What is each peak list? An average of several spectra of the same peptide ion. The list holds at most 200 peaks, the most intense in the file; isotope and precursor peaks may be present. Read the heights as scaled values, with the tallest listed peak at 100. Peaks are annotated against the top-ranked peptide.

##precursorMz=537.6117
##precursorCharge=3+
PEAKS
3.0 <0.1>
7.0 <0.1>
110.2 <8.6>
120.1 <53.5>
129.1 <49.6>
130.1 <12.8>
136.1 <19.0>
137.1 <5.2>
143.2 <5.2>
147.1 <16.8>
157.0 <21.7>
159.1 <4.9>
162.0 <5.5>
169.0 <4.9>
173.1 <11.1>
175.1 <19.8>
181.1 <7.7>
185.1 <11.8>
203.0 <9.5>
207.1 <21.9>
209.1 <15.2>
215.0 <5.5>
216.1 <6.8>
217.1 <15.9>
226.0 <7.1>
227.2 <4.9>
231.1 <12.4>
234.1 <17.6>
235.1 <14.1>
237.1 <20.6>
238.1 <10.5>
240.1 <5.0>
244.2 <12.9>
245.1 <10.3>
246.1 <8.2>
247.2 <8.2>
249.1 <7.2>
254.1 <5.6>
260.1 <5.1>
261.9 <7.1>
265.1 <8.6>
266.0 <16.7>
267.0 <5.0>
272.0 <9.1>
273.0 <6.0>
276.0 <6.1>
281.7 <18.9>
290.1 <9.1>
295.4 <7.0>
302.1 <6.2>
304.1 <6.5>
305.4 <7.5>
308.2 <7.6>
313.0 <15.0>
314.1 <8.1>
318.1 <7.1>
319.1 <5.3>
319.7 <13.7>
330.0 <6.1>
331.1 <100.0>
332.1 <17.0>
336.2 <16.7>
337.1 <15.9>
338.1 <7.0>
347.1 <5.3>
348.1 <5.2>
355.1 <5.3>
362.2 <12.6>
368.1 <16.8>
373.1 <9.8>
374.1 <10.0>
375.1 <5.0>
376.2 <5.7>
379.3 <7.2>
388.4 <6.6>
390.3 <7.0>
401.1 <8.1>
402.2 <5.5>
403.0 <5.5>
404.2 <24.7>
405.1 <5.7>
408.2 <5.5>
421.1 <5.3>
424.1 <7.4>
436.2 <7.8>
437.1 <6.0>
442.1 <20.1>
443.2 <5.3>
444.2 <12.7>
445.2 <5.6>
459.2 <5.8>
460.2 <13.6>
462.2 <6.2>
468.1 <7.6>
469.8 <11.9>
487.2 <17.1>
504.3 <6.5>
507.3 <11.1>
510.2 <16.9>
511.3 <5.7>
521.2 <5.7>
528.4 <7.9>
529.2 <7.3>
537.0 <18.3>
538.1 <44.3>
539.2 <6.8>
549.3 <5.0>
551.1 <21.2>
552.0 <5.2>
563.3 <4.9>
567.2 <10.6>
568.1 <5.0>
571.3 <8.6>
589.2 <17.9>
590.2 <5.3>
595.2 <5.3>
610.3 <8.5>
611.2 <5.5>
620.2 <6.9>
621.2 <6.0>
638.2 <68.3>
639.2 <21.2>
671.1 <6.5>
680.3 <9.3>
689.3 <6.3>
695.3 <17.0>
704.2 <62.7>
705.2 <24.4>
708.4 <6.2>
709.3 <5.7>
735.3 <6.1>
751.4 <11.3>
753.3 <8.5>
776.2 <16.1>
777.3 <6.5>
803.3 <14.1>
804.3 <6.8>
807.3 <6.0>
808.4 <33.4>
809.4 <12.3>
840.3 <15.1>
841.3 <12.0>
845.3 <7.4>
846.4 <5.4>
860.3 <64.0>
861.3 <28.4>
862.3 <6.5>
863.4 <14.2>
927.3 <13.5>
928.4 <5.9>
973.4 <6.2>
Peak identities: y1-H2O (129.1), y1 (147.1), y2-H2O (216.1), y2-NH3 (217.1), y2 (234.1), b2-NH3 (249.1), b2 (266.0), b6^2 (319.7), y3 (331.1), b4 (436.2), y4-H2O (442.1), y4 (460.2), y9^2 (487.2), b5-H2O (549.3), y5 (589.2), y5 iso1 (590.2), a6 (610.3), b6-H2O (620.2), b6 (638.2), b6 iso1 (639.2), b13-H2O^2 (680.3), b13^2 (689.3), y6 (704.2), y6 iso1 (705.2), b7 (751.4), y7 (803.3), y7 iso1 (804.3), b8 (808.4), b8 iso1 (809.4), y8 (860.3), y8 iso1 (861.3), y9 (973.4)
Rank 1: KHAVMAIGVDEEPSK, 99%
Mods: none | Share of listed intensity explained: 38% | Cleavages seen: 11 of 14 | Order not fixed by the main ion series: K1-H2, A3-V4, M5-A6

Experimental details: The sample was taken from Zea mays. The spectra were recorded with HCD fragmentation. Expect fragment mass errors of up to 0.5 m/z.